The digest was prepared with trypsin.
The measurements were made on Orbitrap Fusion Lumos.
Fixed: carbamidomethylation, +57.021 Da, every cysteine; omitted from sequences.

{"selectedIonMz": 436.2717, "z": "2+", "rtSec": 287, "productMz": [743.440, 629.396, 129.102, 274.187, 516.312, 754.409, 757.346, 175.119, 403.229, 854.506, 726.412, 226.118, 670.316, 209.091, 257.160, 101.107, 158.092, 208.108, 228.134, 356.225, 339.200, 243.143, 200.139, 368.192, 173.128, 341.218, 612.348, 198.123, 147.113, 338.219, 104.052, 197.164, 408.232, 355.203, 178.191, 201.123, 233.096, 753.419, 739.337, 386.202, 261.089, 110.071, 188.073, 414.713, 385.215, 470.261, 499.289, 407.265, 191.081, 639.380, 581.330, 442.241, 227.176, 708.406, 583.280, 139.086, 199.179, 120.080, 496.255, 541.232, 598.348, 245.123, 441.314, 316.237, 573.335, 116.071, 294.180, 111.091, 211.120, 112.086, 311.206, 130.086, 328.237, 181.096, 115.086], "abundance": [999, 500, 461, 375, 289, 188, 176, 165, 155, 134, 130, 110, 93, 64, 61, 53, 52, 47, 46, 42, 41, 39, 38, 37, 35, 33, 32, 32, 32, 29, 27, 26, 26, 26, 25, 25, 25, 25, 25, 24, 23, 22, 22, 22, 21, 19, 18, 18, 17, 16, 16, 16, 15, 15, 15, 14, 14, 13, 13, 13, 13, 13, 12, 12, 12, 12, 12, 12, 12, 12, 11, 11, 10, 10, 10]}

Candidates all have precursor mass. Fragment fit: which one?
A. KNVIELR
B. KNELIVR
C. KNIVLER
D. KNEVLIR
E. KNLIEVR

Option E, KNLIEVR. The counts of b and y ions that match are 4 for A, 6 for B, 6 for C, 4 for D and 9 for E.

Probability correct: 99%
Peak annotations: 175.119 (y1), 274.187 (y2), 403.229 (y3), 516.312 (y4), 629.396 (y5), 743.440 (y6), 243.143 (b2), 356.225 (b3), 598.348 (b5), 158.092 (y1-NH3), 257.160 (y2-NH3), 385.215 (y3-H2O), 386.202 (y3-NH3), 499.289 (y4-NH3), 726.412 (y6-NH3), 226.118 (b2-NH3), 338.219 (b3-H2O), 339.200 (b3-NH3), 581.330 (b5-NH3), 101.107 (a1), 328.237 (a3), 199.179 (internal LI-CO), 200.139 (internal NL-CO), 227.176 (internal LI), 228.134 (internal NL), 341.218 (internal NLI), 470.261 (internal NLIE), 112.086 (imm(R-NH3))